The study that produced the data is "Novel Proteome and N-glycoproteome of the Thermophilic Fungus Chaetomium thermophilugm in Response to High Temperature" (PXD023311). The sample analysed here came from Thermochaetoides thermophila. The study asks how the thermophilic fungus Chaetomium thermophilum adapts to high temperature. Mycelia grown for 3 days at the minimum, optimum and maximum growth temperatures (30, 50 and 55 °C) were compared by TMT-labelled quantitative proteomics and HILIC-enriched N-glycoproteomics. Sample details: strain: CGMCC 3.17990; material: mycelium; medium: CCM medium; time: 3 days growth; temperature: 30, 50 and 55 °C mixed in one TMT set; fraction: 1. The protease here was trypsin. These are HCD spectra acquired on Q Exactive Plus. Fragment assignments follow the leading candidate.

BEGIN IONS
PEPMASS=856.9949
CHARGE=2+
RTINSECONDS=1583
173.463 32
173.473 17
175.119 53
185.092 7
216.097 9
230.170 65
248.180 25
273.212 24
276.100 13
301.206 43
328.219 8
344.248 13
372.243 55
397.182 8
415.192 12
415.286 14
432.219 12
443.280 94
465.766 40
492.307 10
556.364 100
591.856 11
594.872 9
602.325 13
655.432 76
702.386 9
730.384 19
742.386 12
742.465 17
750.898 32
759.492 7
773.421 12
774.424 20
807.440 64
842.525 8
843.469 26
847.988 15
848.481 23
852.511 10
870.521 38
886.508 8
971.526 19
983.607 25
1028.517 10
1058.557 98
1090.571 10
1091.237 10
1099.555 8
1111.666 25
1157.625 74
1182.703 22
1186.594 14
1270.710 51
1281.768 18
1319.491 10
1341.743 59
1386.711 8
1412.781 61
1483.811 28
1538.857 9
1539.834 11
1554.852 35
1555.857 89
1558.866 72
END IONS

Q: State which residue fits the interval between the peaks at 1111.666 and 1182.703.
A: Subtraction gives 71.037, which matches the residue mass of alanine (A) (71.037).

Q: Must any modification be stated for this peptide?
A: Yes. To be listed: a TMT 6/10/11-plex tag on the N-terminus.

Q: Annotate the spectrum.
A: 175.119 (y1 +R); 432.219 (y3 +QE); 602.325 (y5 +AV); 730.384 (y6 +Q); 843.469 (y7 +L); 971.526 (y8 +Q); 1058.557 (y9 +S); 1157.625 (y10 +V); 1270.710 (y11 +L); 1341.743 (y12 +A); 1412.781 (y13 +A); 301.206 (b1 +[TMT6plex]-A); 372.243 (b2 +A); 443.280 (b3 +A); 556.364 (b4 +L); 655.432 (b5 +V); 742.465 (b6 +S); 870.521 (b7 +Q); 983.607 (b8 +L); 1111.666 (b9 +Q); 1182.703 (b10 +A); 1281.768 (b11 +V); 1538.857 (b13 +QE); 415.192 (y3-NH3); 852.511 (b7-H2O); 273.212 (a1); 344.248 (a2); 415.286 (a3); 842.525 (a7); 847.988 (prec-H2O 2+); 848.481 (prec-NH3 2+); 216.097 (int SQ); 230.170 (cleaved tag)

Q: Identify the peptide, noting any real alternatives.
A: [TMT6plex]-AAALVSQLQAVQER
Confidence: 99%
Alternative assignments: n/a

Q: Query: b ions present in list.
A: b1, b2, b3, b4, b5, b6, b7, b8, b9, b10, b11 and b13.

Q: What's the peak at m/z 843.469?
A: At m/z 843.469 the ion is y7, which denotes the last 7 residues (LQAVQER), charge 1+.

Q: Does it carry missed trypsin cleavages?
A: None present.